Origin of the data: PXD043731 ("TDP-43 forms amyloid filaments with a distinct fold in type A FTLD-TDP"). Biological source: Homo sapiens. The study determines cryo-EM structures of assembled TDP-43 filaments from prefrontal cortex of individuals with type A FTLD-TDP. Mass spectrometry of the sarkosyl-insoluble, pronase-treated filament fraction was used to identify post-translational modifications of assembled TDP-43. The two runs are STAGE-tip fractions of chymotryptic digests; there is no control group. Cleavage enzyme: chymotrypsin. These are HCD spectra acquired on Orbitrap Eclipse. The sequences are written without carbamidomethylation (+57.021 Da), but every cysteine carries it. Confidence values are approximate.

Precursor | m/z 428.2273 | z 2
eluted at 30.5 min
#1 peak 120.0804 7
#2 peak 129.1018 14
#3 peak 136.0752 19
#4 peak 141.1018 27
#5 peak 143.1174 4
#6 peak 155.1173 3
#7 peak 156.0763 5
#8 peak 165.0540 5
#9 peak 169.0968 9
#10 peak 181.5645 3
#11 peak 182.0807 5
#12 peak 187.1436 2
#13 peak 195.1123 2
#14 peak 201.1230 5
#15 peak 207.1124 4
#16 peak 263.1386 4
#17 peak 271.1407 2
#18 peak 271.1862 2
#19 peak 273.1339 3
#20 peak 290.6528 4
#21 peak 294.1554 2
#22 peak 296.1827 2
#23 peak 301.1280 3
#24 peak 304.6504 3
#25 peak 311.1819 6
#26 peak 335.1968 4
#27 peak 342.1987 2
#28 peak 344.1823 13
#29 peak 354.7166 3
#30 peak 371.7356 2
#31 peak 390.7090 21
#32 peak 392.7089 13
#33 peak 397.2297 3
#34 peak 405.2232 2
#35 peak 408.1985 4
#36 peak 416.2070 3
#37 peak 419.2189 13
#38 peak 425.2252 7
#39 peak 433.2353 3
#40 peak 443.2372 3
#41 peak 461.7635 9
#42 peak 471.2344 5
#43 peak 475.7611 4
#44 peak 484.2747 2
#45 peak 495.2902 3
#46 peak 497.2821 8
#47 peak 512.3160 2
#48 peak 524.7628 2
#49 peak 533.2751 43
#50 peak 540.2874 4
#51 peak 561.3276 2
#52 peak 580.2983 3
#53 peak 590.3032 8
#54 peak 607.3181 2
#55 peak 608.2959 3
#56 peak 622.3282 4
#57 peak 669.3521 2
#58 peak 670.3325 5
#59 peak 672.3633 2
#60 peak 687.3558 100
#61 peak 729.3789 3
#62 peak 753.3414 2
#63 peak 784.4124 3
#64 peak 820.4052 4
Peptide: APPGRNPF
Confidence in the match: 0.99
Modified residues: none; Chemical formula: C39H58N12O10; Error: +0.2 ppm; Intensity explained: 46%; Backbone bonds with an ion: 4 of 7; Organism: Homo sapiens; Measured neutral mass: 854.440 Da
Identified fragments:
#1 peak 120.0804 7 (Imm-F)
#2 peak 129.1018 14 (none)
#3 peak 136.0752 19 (none)
#4 peak 141.1018 27 (a2)
#5 peak 143.1174 4 (none)
#6 peak 155.1173 3 (none)
#7 peak 156.0763 5 (none)
#8 peak 165.0540 5 (none)
#9 peak 169.0968 9 (b2)
#10 peak 181.5645 3 (none)
#11 peak 182.0807 5 (none)
#12 peak 187.1436 2 (none)
#13 peak 195.1123 2 (internal-PP)
#14 peak 201.1230 5 (none)
#15 peak 207.1124 4 (none)
#16 peak 263.1386 4 (y2)
#17 peak 271.1407 2 (none)
#18 peak 271.1862 2 (none)
#19 peak 273.1339 3 (none)
#20 peak 290.6528 4 (none)
#21 peak 294.1554 2 (none)
#22 peak 296.1827 2 (none)
#23 peak 301.1280 3 (none)
#24 peak 304.6504 3 (none)
#25 peak 311.1819 6 (internal-PGR)
#26 peak 335.1968 4 (none)
#27 peak 342.1987 2 (none)
#28 peak 344.1823 13 (y6(2+))
#29 peak 354.7166 3 (none)
#30 peak 371.7356 2 (none)
#31 peak 390.7090 21 (none)
#32 peak 392.7089 13 (y7(2+))
#33 peak 397.2297 3 (none)
#34 peak 405.2232 2 (none)
#35 peak 408.1985 4 (none)
#36 peak 416.2070 3 (none)
#37 peak 419.2189 13 (prec-H2O(2+))
#38 peak 425.2252 7 (internal-PGRN)
#39 peak 433.2353 3 (none)
#40 peak 443.2372 3 (none)
#41 peak 461.7635 9 (none)
#42 peak 471.2344 5 (none)
#43 peak 475.7611 4 (none)
#44 peak 484.2747 2 (none)
#45 peak 495.2902 3 (none)
#46 peak 497.2821 8 (none)
#47 peak 512.3160 2 (none)
#48 peak 524.7628 2 (none)
#49 peak 533.2751 43 (none)
#50 peak 540.2874 4 (none)
#51 peak 561.3276 2 (none)
#52 peak 580.2983 3 (none)
#53 peak 590.3032 8 (y5)
#54 peak 607.3181 2 (none)
#55 peak 608.2959 3 (none)
#56 peak 622.3282 4 (none)
#57 peak 669.3521 2 (none)
#58 peak 670.3325 5 (y6-NH3)
#59 peak 672.3633 2 (none)
#60 peak 687.3558 100 (y6)
#61 peak 729.3789 3 (none)
#62 peak 753.3414 2 (none)
#63 peak 784.4124 3 (y7)
#64 peak 820.4052 4 (none)